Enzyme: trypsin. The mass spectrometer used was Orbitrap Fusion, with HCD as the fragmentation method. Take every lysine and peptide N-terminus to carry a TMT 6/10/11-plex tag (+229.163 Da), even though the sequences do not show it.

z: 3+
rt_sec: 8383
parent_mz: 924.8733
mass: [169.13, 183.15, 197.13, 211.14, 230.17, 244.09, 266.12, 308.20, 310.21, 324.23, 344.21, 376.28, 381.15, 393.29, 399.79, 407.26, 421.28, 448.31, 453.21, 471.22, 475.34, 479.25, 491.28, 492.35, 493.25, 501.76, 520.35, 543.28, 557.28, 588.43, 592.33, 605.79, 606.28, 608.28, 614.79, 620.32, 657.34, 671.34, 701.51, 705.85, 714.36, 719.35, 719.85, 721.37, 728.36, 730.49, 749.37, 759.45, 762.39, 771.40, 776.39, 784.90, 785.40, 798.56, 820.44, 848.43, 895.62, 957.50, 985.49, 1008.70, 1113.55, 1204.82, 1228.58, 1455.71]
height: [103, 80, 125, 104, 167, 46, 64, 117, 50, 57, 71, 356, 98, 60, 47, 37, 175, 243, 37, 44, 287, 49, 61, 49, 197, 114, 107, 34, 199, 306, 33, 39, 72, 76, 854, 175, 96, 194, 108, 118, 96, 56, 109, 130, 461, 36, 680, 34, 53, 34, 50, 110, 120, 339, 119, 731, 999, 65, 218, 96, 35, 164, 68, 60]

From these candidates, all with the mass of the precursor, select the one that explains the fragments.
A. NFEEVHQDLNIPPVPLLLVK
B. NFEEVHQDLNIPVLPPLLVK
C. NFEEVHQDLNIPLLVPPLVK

NFEEVHQDLNIPVLPPLLVK, choice B. Matched b and y fragment ions: 20 for A, 25 for B and 19 for C.

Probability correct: 99%
Fragment matches: 169.13 is int(PV-CO) | 183.15 is int(IP-CO) | 197.13 is int(PV) | 211.14 is int(IP) | 230.17 is cleaved tag | 244.09 is int(QD) | 266.12 is int(HQ) | 308.20 is int(LPP) | 310.21 is int(IPV) | 324.23 is int(PLL) | 344.21 is b1 | 376.28 is y1 | 381.15 is int(HQD) | 399.79 is y5++ | 407.26 is int(PVLP) | 421.28 is int(LPPL) | 448.31 is y6++ | 471.22 is int(QDLN) | 475.34 is y2 | 491.28 is b2 | 493.25 is b6++ | 520.35 is int(PPLLV) | 557.28 is b7++ | 588.43 is y3 | 592.33 is a3 | 605.79 is b8-H2O++ | 606.28 is b8-NH3++ | 614.79 is b8++ | 620.32 is b3 | 671.34 is b9++ | 701.51 is y4 | 719.35 is b10-H2O++ | 719.85 is b10-NH3++ | 721.37 is a4 | 728.36 is b10++ | 749.37 is b4 | 776.39 is b11-NH3++ | 784.90 is b11++ | 785.40 is b11++ 13C | 798.56 is y5 | 820.44 is a5 | 848.43 is b5 | 895.62 is y6 | 957.50 is a6 | 985.49 is b6 | 1008.70 is y7 | 1113.55 is b7 | 1204.82 is y9 | 1228.58 is b8 | 1455.71 is b10